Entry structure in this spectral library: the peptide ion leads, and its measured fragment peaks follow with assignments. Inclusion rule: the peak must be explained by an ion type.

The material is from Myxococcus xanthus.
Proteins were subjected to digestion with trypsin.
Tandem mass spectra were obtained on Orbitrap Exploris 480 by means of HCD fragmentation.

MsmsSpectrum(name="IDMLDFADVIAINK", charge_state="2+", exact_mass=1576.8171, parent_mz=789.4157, peaks={261.156: (39, "y2"), 360.159: (100, "b3"), 428.249: (16, "y4-17"), 445.274: (41, "y4"), 558.364: (17, "y5"), 843.495: (63, "y8"), 990.564: (51, "y9"), 1105.583: (99, "y10"), 1218.684: (52, "y11"), 1464.757: (17, "y13")})
Probability correct: 99%

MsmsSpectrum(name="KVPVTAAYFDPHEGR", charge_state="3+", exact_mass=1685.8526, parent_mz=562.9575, peaks={298.148: (95, "y5^2+"), 361.183: (13, "y3"), 369.214: (21, "PVTA internal"), 440.249: (23, "PVTAA internal"), 487.238: (32, "y13^3+"), 498.243: (13, "y4"), 510.734: (10, "y8^2+"), 595.295: (100, "y5"), 632.288: (30, "y11^2+"), 681.831: (8, "y12^2+"), 710.320: (17, "y6"), 730.353: (21, "y13^2+"), 857.382: (31, "y7"), 1020.458: (28, "y8"), 1091.496: (17, "y9"), 1162.540: (11, "y10"), 1263.560: (25, "y11")})
Probability correct: 99%

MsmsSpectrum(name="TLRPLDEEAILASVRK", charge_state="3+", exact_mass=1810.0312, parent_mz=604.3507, peaks={280.680: (5, "y5^2+"), 303.216: (4, "y2"), 337.221: (26, "y6^2+"), 371.239: (8, "b3"), 393.763: (10, "y7^2+"), 402.283: (6, "y3"), 413.227: (8, "b7^2+"), 414.244: (3, "ASVR internal"), 429.281: (6, "y8^2+"), 477.748: (29, "b8^2+"), 489.315: (38, "y4"), 504.263: (5, "b9-18^2+"), 513.267: (42, "b9^2+"), 560.352: (98, "y5"), 569.809: (10, "b10^2+"), 673.436: (100, "y6"), 696.404: (13, "b6"), 786.521: (22, "y7"), 825.445: (19, "b7"), 857.556: (13, "y8"), 954.488: (34, "b8"), 997.532: (7, "a9"), 1025.525: (91, "b9"), 1110.621: (7, "a10"), 1138.610: (41, "b10")})
Probability correct: 99%